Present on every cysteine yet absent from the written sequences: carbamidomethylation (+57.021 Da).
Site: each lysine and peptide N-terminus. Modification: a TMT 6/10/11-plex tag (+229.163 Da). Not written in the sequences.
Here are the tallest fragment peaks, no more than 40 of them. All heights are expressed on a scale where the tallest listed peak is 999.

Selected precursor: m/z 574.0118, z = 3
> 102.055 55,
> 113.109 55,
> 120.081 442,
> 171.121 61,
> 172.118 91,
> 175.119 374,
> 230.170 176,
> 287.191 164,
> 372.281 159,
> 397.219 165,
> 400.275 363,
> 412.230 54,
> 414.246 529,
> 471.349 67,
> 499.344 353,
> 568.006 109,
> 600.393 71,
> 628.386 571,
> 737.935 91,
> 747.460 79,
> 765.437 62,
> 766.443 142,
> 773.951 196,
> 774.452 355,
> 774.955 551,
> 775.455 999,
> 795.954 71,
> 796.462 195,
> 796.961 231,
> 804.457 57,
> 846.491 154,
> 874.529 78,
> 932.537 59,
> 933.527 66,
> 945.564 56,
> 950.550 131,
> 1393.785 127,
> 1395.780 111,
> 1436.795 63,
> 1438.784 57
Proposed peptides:
* GIVEFASKP(ox)AAR [40%]
Measured neutral mass: 1719.014 Da
Marked peaks:
ion	m/z
immonium E	102.055
immonium F	120.081
y1	175.119
intact tag	230.170
b1	287.191
a2	372.281
b2	400.275
y4-H2O	412.230
a3	471.349
b3	499.344
precursor-H2O 3+	568.006
a4	600.393
b4	628.386
b10 2+	737.935
a5	747.460
b5	775.455
b6	846.491
y6	874.529
b7	933.527
y7	945.564

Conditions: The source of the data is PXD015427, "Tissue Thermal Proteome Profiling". Taxonomy: Rattus norvegicus. The digestion used trypsin. Fragmentation was carried out by HCD, with Q Exactive as the instrument.